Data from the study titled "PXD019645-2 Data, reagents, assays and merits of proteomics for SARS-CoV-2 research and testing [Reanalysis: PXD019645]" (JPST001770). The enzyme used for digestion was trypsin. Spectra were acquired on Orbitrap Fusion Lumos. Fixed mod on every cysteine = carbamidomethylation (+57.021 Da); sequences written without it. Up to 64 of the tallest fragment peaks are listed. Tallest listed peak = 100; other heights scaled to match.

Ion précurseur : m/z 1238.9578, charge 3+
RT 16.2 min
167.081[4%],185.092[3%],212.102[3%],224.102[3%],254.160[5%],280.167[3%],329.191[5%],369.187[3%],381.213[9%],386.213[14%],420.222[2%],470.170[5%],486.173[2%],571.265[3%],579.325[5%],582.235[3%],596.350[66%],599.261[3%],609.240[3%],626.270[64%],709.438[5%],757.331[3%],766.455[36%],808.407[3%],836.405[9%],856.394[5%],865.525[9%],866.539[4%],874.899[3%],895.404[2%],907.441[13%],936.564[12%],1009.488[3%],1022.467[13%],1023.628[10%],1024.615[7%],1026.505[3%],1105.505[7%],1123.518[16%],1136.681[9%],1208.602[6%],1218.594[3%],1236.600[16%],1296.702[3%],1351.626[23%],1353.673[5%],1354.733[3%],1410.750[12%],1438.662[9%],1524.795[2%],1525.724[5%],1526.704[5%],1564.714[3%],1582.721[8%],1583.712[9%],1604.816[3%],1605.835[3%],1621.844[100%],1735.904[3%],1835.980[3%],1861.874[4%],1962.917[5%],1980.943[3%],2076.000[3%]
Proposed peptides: {"RPPCDPLADTIDSSGPSLTLPNGGCLSAVGLPLGPGR": 0.99}
Modifications: only the fixed ones | Chemical formula: C158H260N46O53S2 | Theoretical neutral mass: 3713.8505 Da | Cleavages seen: 24 of 36 | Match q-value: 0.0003 | Order not shown by the fragments: R1-P2, P3-D5, P6-L7, S14-G15, P16-L18, L26-S27, P32-L33, P35-R37
Annotation:
167.081[4%] int PS-H2O,185.092[3%] int PS,212.102[3%] int PN,224.102[3%] unknown,254.160[5%] b(2),280.167[3%] unknown,329.191[5%] y(3),369.187[3%] y(4)-NH3,381.213[9%] unknown,386.213[14%] y(4),420.222[2%] unknown,470.170[5%] int PPCD,486.173[2%] int PNGGC,571.265[3%] unknown,579.325[5%] y(6)-NH3,582.235[3%] unknown,596.350[66%] y(6),599.261[3%] int PNGGCL,609.240[3%] b(5)-NH3,626.270[64%] b(5),709.438[5%] y(7),757.331[3%] unknown,766.455[36%] y(8),808.407[3%] a(7),836.405[9%] b(7),856.394[5%] unknown,865.525[9%] y(9),866.539[4%] unknown,874.899[3%] b(17)-H2O++,895.404[2%] unknown,907.441[13%] b(8),936.564[12%] y(10),1009.488[3%] unknown,1022.467[13%] b(9),1023.628[10%] unknown,1024.615[7%] unknown,1026.505[3%] unknown,1105.505[7%] b(10)-H2O,1123.518[16%] b(10),1136.681[9%] y(12),1208.602[6%] a(11),1218.594[3%] b(11)-H2O,1236.600[16%] b(11),1296.702[3%] y(13),1351.626[23%] b(12),1353.673[5%] unknown,1354.733[3%] unknown,1410.750[12%] y(15),1438.662[9%] b(13),1524.795[2%] y(16),1525.724[5%] unknown,1526.704[5%] unknown,1564.714[3%] b(15)-H2O,1582.721[8%] b(15),1583.712[9%] b(15) 13C,1604.816[3%] y(17)-NH3,1605.835[3%] unknown,1621.844[100%] y(17),1735.904[3%] unknown,1835.980[3%] y(19),1861.874[4%] b(18)-H2O,1962.917[5%] b(19)-H2O,1980.943[3%] b(19),2076.000[3%] b(20)-H2O